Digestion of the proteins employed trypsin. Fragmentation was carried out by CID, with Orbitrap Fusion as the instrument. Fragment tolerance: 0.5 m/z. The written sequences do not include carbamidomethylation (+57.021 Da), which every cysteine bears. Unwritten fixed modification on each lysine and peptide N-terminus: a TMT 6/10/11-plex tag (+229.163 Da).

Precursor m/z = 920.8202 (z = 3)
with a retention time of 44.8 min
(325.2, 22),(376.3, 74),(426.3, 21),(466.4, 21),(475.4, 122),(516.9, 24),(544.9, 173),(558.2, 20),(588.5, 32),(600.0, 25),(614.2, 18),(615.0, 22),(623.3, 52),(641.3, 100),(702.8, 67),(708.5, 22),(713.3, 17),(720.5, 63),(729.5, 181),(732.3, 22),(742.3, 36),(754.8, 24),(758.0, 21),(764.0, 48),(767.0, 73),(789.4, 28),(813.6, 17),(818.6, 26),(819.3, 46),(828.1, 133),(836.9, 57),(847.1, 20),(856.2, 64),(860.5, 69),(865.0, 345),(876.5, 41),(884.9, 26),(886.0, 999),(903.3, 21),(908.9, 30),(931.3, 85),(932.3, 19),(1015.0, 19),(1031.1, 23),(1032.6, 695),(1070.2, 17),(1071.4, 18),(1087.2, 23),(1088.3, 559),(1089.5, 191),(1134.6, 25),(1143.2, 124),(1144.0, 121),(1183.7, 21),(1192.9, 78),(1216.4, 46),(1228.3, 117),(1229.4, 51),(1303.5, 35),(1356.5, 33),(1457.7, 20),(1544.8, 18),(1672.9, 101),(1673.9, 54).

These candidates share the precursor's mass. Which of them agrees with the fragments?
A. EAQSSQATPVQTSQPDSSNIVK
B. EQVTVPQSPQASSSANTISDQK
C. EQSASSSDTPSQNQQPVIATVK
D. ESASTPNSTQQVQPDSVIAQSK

A.

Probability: 99%
Interpreted peaks: y1 = 376.3, y2 = 475.4, y8^2+ = 544.9, b3 = 558.2, y3 = 588.5, y11^2+ = 702.8, b12-18^2+ = 720.5, b12^2+ = 729.5, b5 = 732.3, y12-18^2+ = 758.0, b13-18^2+ = 764.0, y12^2+ = 767.0, y5 = 789.4, b14-18^2+ = 828.1, b14^2+ = 836.9, y14-18^2+ = 856.2, b6 = 860.5, y14^2+ = 865.0, y6 = 876.5, b7 = 931.3, b7 isotope = 932.3, b8 = 1032.6, b19^2+ = 1087.2, y8 = 1088.3, y8 isotope = 1089.5, b20-18^2+ = 1134.6, b20^2+ = 1143.2, b11 = 1356.5, b12 = 1457.7, b13 = 1544.8, b14 = 1672.9, b14 isotope = 1673.9